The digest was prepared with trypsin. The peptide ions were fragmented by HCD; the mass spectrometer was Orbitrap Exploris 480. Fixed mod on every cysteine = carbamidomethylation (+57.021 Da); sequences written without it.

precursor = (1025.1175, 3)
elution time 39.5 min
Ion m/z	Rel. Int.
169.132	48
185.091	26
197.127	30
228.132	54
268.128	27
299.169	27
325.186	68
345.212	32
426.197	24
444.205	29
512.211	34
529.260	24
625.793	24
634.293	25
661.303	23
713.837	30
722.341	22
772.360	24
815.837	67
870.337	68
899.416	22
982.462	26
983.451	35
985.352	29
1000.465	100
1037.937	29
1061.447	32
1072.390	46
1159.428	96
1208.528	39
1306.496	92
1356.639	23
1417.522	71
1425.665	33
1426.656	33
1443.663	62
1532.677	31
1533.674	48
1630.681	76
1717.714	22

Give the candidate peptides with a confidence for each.
LNAEKNDNTPSTASPVQFSSDGWDS(ph)PTK [98%]

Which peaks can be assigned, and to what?
169.132 int. PV-28, 185.091 int. PS, 197.127 int. PV, 228.132 b2, 299.169 b3, 325.186 int. PVQ, 345.212 y3, 444.205 y8-98^2, 512.211 y4, 529.260 y5-98, 634.293 b12-18^2, 713.837 b14-17^2, 722.341 b14^2, 772.360 y7-98, 815.837 y14^2, 870.337 y7, 899.416 b8, 982.462 b9-18, 983.451 b9-17, 985.352 y8, 1000.465 b9, 1061.447 y10-98, 1072.390 y9, 1159.428 y10, 1208.528 y11-98, 1306.496 y11, 1356.639 b13, 1417.522 y12-17, 1425.665 b14-18, 1426.656 b14-17, 1443.663 b14, 1532.677 y14-98, 1533.674 y14-98 M+1, 1630.681 y14, 1717.714 y15

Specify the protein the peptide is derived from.
Guanyl-specific ribonuclease pgl-3 (pgl-3, G5EBV6), residues 521 to 548.

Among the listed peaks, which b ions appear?
b2, b3, b8, b9, b13 and b14.

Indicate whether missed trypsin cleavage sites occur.
Missed after K5; count 1.

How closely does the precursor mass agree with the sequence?
Calculated m/z 1025.1189 implies an error of -1.4 ppm.